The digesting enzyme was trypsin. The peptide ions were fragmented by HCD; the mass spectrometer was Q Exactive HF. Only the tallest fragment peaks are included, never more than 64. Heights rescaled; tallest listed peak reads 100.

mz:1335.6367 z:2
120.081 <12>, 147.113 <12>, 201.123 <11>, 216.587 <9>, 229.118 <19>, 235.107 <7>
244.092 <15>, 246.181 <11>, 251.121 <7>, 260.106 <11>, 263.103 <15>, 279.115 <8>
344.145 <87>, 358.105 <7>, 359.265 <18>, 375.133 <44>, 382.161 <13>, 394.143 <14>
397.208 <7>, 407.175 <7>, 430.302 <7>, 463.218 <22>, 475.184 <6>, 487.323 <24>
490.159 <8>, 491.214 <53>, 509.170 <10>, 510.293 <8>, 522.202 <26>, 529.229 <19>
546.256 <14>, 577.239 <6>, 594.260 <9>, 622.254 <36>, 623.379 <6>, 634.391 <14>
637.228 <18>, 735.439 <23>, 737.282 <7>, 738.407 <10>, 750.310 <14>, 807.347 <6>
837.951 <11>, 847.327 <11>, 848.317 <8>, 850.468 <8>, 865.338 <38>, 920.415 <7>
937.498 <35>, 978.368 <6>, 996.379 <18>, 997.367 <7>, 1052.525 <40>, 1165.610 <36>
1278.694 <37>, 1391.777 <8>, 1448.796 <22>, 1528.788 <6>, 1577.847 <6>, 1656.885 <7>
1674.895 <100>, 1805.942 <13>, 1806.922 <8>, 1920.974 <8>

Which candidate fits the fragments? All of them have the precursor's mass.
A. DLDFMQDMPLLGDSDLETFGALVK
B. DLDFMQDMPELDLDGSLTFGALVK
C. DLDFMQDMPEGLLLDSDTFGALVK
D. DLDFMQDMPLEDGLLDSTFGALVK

The answer is C. Matches among the b and y ions: 19 for A, 20 for B, 26 for C and 20 for D.

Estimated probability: 99%
Peak annotations:
120.081	imm(F)
147.113	y1
201.123	a2
229.118	b2
235.107	internal DF-CO
244.092	internal QD
246.181	y2
251.121	internal FM-CO
260.106	internal MQ
263.103	internal DF
279.115	internal FM
344.145	b3
359.265	y3
375.133	internal MQD
394.143	internal DFM
397.208	internal PEGL
407.175	internal FMQ
430.302	y4
463.218	a4
487.323	y5
491.214	b4
510.293	internal PEGLL
522.202	internal DFMQ
594.260	a5
622.254	b5
623.379	internal PEGLLL
634.391	y6
735.439	y7
750.310	b6
837.951	y16 2+
847.327	b7-H2O
848.317	b7-NH3
850.468	y8
865.338	b7
937.498	y9
978.368	b8-H2O
996.379	b8
1052.525	y10
1165.610	y11
1278.694	y12
1391.777	y13
1448.796	y14
1577.847	y15
1656.885	y16-H2O
1674.895	y16
1805.942	y17
1920.974	y18